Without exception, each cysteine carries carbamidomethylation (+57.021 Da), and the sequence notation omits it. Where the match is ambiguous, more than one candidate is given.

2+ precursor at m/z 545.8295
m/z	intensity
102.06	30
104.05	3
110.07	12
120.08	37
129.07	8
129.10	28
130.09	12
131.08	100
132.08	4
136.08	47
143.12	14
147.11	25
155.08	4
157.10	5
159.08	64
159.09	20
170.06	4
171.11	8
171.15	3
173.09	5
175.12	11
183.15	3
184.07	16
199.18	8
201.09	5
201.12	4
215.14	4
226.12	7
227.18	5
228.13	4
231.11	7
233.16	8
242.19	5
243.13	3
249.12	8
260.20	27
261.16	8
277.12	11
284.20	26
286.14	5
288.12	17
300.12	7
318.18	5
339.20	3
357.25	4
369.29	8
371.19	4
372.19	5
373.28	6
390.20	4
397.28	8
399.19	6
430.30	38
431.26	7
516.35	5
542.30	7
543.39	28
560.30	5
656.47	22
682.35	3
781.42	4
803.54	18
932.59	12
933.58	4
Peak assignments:
- 102.06: imm(E)
- 120.08: imm(F)
- 129.10: y1-H2O
- 130.09: y1-NH3
- 131.08: a2
- 143.12: internal LG-CO
- 147.11: y1
- 159.08: b2
- 171.11: internal LG
- 173.09: internal AE-CO
- 199.18: internal LL-CO
- 201.09: internal AE
- 227.18: internal LL
- 233.16: internal FL-CO
- 242.19: y2-H2O
- 249.12: internal EF-CO
- 260.20: y2
- 261.16: internal FL
- 277.12: internal EF
- 284.20: internal LLG
- 288.12: b3
- 372.19: internal EFL-H2O
- 373.28: y3
- 390.20: internal EFL
- 397.28: internal LLGL
- 430.30: y4
- 543.39: y5
- 656.47: y6
- 803.54: y7
- 932.59: y8
Possible identities: {"SAEFLLGLLK": "99%"}
Mods: none | Molecular formula: C52H87N11O14 | Error: +1.0 ppm | Intensity explained: 71% | Bonds covered: 8 of 9 | Species: Neurospora crassa | Neutral mass: 1089.644 Da | Residues whose order the peaks leave open: S1-A2

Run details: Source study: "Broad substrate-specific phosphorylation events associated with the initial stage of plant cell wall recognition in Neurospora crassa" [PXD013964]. The sample was taken from Neurospora crassa. Sample conditions: strain: FGSC 2489; genotype: wild type; medium: Vogel's salts, pre-grown on 2% sucrose; treatment: D-galacturonic acid + L-rhamnose; dose: 1 mM each; time: 2 minute. Proteolysis was carried out with trypsin. The instrument was Q Exactive.